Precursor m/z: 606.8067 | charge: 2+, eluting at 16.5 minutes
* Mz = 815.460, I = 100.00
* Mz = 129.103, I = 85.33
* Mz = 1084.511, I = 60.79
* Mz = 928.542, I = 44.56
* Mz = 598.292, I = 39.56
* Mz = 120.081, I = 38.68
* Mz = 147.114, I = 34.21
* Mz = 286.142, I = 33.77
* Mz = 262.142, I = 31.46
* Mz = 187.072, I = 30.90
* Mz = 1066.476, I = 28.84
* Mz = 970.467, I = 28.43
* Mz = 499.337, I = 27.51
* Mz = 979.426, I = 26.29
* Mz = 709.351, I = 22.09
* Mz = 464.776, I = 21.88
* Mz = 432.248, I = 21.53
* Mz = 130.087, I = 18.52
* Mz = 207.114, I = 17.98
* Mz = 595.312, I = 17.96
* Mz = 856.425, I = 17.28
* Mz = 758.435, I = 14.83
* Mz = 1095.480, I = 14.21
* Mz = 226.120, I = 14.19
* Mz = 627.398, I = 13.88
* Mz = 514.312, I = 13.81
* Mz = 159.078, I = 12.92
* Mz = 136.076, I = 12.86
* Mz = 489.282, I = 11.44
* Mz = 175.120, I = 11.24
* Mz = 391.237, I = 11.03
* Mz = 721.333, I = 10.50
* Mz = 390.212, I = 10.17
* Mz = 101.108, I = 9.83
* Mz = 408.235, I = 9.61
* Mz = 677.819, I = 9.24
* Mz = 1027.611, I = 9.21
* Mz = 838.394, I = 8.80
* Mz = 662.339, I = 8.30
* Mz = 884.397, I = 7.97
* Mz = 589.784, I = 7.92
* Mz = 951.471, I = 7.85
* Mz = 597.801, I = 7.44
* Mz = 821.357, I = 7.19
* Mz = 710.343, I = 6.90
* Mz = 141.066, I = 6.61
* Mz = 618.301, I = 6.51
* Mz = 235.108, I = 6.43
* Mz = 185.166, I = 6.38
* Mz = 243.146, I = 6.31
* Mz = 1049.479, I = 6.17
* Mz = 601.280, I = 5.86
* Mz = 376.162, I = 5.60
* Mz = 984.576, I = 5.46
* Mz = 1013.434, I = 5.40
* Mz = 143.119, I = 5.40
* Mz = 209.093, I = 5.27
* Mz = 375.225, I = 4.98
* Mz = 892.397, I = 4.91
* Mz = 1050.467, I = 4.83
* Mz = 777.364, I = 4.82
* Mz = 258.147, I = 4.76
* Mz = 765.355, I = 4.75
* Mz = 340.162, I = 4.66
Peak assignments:
- y1-H2O+, 129.103
- y9+, 1084.511
- p-NH3++, 598.292
- F immonium, 120.081
- y1+, 147.114
- int GLD, 286.142
- y2+, 262.142
- y8+, 970.467
- y6+, 709.351
- y4+, 432.248
- y1-NH3+, 130.087
- y5+, 595.312
- y7+, 856.425
- b2-NH3+, 226.120
- Y immonium, 136.076
- a1+, 101.108
- b7+, 838.394
- b8+, 951.471
- p-H2O++, 597.801
- b7-NH3+, 821.357
- b5+, 618.301
- b2+, 243.146
- b9-NH3+, 1049.479
- b5-NH3+, 601.280
- int NNF, 376.162
- y3+, 375.225
- b3-NH3+, 340.162
Call: KNNFNYGLDK
Probability: 0.99
Next best: none
Modified residues: none
Error: +4.4 ppm
Cleavages seen: 9 of 9
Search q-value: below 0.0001
Protein match: Quinone-modifying oxidoreductase subunit QmoA (SAMN02745219_03059, A0A1M6L541)
Further peaks fit a co-eluting peptide: FSSDDSLEDAK, charge 2, m/z 607.27; its peaks: b2+ 235.108, y6+ 662.339, y7+ 777.364, y8+ 892.397, y9+ 979.426

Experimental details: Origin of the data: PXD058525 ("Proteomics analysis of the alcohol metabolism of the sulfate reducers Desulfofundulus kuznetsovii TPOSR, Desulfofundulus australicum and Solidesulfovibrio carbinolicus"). Protease for the digest: trypsin. Spectra were recorded on Orbitrap Exploris 480 using HCD fragmentation.